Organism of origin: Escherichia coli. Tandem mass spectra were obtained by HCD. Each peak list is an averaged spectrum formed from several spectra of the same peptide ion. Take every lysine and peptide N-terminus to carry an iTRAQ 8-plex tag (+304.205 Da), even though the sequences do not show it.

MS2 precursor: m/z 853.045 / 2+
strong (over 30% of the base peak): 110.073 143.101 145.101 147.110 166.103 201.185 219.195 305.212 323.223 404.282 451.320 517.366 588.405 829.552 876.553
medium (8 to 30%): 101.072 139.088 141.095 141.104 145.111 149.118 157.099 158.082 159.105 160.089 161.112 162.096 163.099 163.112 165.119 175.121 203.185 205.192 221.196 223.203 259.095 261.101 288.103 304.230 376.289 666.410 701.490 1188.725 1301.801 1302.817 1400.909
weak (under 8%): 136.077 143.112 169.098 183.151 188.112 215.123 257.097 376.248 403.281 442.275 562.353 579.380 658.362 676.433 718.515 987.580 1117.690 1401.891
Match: VIALQPISQK (prob. 99%)
Modified residues: only the fixed ones; Molecular formula: C64[13C]14H137N19[15N]2O20; Calculated mass: 1704.0759 Da; Share of listed intensity explained: 35%; Protein match: 7-carboxy-7-deazaguanine synthase (queE, P64554); Location: 185-194; Species: Escherichia coli; Residues the ladder does not order: P6-I7
Peak identities:
mz,ion
101.072,imm. Q
305.212,tag ion
376.289,a1
404.282,b1
451.320,y1
517.366,b2
562.353,y2-NH3
579.380,y2
588.405,b3
666.410,y3
701.490,b4
829.552,b5
876.553,y5
987.580,y6-NH3
1117.690,y7
1188.725,y8
1301.801,y9
1302.817,y9 iso1